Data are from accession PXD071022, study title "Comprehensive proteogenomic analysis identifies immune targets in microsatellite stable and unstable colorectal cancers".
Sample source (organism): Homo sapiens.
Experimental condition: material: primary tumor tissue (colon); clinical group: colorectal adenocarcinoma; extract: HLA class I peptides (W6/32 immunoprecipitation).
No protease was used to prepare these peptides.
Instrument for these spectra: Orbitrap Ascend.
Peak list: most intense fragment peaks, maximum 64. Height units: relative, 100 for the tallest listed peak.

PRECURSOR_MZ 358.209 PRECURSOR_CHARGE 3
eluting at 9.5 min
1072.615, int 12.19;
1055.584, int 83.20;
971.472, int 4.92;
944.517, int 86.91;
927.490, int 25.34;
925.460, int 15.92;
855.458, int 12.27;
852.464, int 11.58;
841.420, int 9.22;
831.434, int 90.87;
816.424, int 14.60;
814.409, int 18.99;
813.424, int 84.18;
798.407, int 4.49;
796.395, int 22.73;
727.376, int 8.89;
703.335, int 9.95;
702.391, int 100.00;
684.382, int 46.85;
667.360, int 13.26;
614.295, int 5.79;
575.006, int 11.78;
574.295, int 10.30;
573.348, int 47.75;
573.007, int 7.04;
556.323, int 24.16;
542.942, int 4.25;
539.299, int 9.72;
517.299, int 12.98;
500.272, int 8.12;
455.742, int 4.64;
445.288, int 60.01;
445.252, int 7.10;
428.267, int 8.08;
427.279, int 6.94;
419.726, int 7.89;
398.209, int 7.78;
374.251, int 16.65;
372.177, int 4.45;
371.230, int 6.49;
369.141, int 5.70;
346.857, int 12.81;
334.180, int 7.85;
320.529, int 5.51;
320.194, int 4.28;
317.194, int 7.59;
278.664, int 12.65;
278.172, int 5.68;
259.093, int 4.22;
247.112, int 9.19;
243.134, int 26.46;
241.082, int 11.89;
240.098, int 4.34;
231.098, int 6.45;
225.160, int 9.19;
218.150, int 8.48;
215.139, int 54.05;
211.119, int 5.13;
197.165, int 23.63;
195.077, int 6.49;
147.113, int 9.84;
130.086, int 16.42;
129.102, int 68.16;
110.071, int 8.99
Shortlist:
1. KLEEQARAK, 0.99
Chemical formula: C45H81N15O15 | Source protein: Src substrate cortactin (CTTN, Q14247) | Taxon: Homo sapiens | Neutral mass: 1071.605 Da | Residues whose order the peaks leave open: none
Fragment annotation:
m/z 147.113: y1
m/z 218.150: y2
m/z 374.251: y3
m/z 445.288: y4
m/z 573.348: y5
m/z 702.391: y6
m/z 831.434: y7
m/z 944.517: y8
m/z 371.230: b3
m/z 500.272: b4
m/z 129.102: y1-H2O
m/z 130.086: y1-NH3
m/z 427.279: y4-H2O
m/z 428.267: y4-NH3
m/z 556.323: y5-NH3
m/z 278.664: y5-NH3^2
m/z 684.382: y6-H2O
m/z 813.424: y7-H2O
m/z 814.409: y7-NH3
m/z 927.490: y8-NH3
m/z 225.160: b2-NH3
m/z 419.726: b7-NH3^2
m/z 1072.615: precursor
m/z 215.139: LE-CO internal
m/z 231.098: EE-CO internal
m/z 241.082: EE-H2O internal
m/z 243.134: LE internal
m/z 259.093: EE internal
m/z 372.177: LEE internal